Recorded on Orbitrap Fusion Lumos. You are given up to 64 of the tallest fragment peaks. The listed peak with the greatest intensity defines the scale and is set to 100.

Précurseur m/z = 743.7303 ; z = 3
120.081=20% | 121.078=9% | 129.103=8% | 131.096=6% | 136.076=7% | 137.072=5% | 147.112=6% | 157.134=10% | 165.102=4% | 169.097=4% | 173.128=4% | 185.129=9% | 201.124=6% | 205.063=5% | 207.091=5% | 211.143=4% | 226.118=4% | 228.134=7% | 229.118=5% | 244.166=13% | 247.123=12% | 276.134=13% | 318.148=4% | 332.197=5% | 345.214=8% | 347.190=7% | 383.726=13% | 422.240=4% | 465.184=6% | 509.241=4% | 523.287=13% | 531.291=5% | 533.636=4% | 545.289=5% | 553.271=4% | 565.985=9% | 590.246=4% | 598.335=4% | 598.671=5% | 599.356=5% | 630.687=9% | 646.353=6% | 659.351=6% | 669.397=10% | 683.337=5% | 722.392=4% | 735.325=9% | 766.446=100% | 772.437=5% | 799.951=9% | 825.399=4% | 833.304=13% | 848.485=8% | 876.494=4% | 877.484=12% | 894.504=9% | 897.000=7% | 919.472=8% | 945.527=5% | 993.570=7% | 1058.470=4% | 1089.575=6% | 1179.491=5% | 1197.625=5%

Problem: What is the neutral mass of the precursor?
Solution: 2228.169 Da [(m/z − 1.00728) × 3].

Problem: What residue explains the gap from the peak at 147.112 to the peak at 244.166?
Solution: Gap: 97.054 | Match: proline (P) | Residue mass: 97.053

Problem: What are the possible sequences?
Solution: ALFQAQIM(ox)LGM(ox)VQPPQVTPK
Probability correct: 99%

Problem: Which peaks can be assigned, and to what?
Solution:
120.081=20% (imm(F)) | 121.078=9% (none) | 129.103=8% (y1-H2O) | 131.096=6% (none) | 136.076=7% (none) | 137.072=5% (none) | 147.112=6% (y1) | 157.134=10% (a2) | 165.102=4% (none) | 169.097=4% (none) | 173.128=4% (VT-CO internal) | 185.129=9% (b2) | 201.124=6% (VT internal) | 205.063=5% (GM(ox) internal) | 207.091=5% (none) | 211.143=4% (none) | 226.118=4% (QP internal) | 228.134=7% (VQ internal) | 229.118=5% (none) | 244.166=13% (y2) | 247.123=12% (none) | 276.134=13% (FQ internal) | 318.148=4% (M(ox)LG internal) | 332.197=5% (b3) | 345.214=8% (y3) | 347.190=7% (none) | 383.726=13% (y7^2) | 422.240=4% (VQPP internal) | 465.184=6% (M(ox)LGM(ox) internal) | 509.241=4% (none) | 523.287=13% (PPQVT internal) | 531.291=5% (b5) | 533.636=4% (none) | 545.289=5% (none) | 553.271=4% (none) | 565.985=9% (none) | 590.246=4% (none) | 598.335=4% (none) | 598.671=5% (none) | 599.356=5% (none) | 630.687=9% (none) | 646.353=6% (none) | 659.351=6% (b6) | 669.397=10% (y6) | 683.337=5% (none) | 722.392=4% (parent-CH4SO^3) | 735.325=9% (none) | 766.446=100% (y7) | 772.437=5% (b7) | 799.951=9% (none) | 825.399=4% (none) | 833.304=13% (none) | 848.485=8% (none) | 876.494=4% (y8-H2O) | 877.484=12% (y8-NH3) | 894.504=9% (y8) | 897.000=7% (none) | 919.472=8% (b8) | 945.527=5% (none) | 993.570=7% (y9) | 1058.470=4% (none) | 1089.575=6% (b10) | 1179.491=5% (none) | 1197.625=5% (y11)

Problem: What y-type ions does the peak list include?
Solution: y1, y2, y3, y6, y7, y8, y9 and y11.

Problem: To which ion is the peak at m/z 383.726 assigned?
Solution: The annotation at m/z 383.726 is y7^2, which stands for the last 7 residues (PPQVTPK), charge 2+.

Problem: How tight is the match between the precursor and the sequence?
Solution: That is an error of -0.3 ppm, since the calculated m/z is 743.7305.

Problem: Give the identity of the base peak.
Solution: Ion: y7. m/z: 766.446. Corresponds to the last 7 residues (PPQVTPK), charge 1+.